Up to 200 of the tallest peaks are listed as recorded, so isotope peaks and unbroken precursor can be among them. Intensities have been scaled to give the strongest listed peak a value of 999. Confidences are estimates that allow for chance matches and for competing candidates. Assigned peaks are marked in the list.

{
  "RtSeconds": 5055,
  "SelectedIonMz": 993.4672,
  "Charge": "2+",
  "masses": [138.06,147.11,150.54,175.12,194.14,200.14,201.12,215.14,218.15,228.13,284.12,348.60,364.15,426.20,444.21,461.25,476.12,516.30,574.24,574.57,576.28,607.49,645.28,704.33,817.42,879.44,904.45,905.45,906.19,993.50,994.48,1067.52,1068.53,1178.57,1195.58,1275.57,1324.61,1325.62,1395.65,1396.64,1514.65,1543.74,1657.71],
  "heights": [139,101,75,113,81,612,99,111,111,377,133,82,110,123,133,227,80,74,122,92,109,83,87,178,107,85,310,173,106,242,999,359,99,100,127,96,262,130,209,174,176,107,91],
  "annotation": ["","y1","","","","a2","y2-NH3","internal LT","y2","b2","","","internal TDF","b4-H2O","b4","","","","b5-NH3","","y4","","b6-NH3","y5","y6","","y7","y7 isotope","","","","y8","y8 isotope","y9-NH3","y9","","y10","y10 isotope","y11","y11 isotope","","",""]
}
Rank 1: NLTDFAEQYSIQD(+57.02)WAK - 35%

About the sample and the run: Sample source (organism): Homo sapiens. Experimental condition: material: wound fluid; clinical group: fingertip amputation wound; treatment: silicone finger cap. The proteins were cleaved with trypsin. Data acquired on Q Exactive HF.